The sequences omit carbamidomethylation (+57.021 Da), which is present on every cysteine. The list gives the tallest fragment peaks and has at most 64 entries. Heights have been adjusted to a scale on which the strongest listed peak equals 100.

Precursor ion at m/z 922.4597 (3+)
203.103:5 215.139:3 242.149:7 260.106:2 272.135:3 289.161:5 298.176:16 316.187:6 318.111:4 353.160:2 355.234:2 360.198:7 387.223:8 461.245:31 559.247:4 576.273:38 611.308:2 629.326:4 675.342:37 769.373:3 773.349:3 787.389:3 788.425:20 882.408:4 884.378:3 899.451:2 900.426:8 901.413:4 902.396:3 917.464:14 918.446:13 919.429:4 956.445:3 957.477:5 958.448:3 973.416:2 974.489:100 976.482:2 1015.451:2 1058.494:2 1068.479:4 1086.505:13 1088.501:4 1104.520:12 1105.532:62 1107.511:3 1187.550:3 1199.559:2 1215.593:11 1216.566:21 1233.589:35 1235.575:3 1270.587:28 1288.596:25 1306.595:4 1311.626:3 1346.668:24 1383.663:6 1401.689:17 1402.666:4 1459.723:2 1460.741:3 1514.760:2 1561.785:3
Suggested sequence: TTIAGGQGTMWTTLLQMGELVDTANR
How sure: 99%
Other candidates: -
Theoretical neutral mass: 2764.3524 Da
Precursor mass error: +1.8 ppm
Share of listed intensity explained: 87%
Cleavages seen: 19 of 25
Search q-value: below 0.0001
Taxon: Sordaria macrospora
What each peak is: 289.16 -> y2, 360.20 -> y3, 461.25 -> y4, 576.27 -> y5, 675.34 -> y6, 788.43 -> y7, 917.46 -> y8, 974.49 -> y9, 1105.53 -> y10, 1233.59 -> y11, 1346.67 -> y12, 203.10 -> b2, 316.19 -> b3, 387.22 -> b4, 629.33 -> b7, 787.39 -> b9, 918.45 -> b10, 1104.52 -> b11, 1306.60 -> b13, 272.14 -> y2-NH3, 559.25 -> y5-NH3, 899.45 -> y8-H2O, 957.48 -> y9-NH3, 1088.50 -> y10-NH3, 1215.59 -> y11-H2O, 1216.57 -> y11-NH3, 298.18 -> b3-H2O, 611.31 -> b7-H2O, 769.37 -> b9-H2O, 900.43 -> b10-H2O, 901.41 -> b10-NH3, 1086.51 -> b11-H2O, 1187.55 -> b12-H2O, 1288.60 -> b13-H2O, 1401.69 -> b14-H2O, 1402.67 -> b14-NH3, 1514.76 -> b15-H2O, 215.14 -> TI internal, 242.15 -> LQ internal, 260.11 -> QM internal, 318.11 -> MGE internal, 355.23 -> LLQ internal

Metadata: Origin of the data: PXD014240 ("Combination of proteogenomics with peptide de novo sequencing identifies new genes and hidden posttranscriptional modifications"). Organism(s): Sordaria macrospora. Sample conditions: strain: R19027 (wild type); genotype: wild type; genome: PRJNA391581; material: mycelium; time: 7 days; medium: BMM liquid medium; method: trypsin digestion, pH 8. Enzyme: trypsin.